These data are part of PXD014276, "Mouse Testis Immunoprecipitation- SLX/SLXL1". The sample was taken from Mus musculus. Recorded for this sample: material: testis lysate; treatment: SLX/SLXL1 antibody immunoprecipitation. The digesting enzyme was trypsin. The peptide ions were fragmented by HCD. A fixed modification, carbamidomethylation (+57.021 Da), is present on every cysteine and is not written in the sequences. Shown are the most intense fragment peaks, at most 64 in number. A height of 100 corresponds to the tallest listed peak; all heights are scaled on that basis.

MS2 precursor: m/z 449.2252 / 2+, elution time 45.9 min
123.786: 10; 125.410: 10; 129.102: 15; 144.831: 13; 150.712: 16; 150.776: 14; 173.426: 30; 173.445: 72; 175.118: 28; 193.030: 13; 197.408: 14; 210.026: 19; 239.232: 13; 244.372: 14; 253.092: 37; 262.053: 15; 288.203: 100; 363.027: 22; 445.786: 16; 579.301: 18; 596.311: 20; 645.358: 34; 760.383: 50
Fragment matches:
175.118	y1
288.203	y2
645.358	y5
760.383	y6
253.092	b2
Best candidate: HDIEDLR
Probability correct: 95%
Modifications: none
Molecular formula: C37H60N12O14
Precursor mass error: +0.7 ppm
Intensity explained: 42%
Cleavages seen: 4 of 6
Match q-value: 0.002
Protein: Centrosomal protein of 85 kDa (Cep85, Q8BMK0)
Observed mass: 896.436 Da
Order not fixed by the main ion series: I3-D5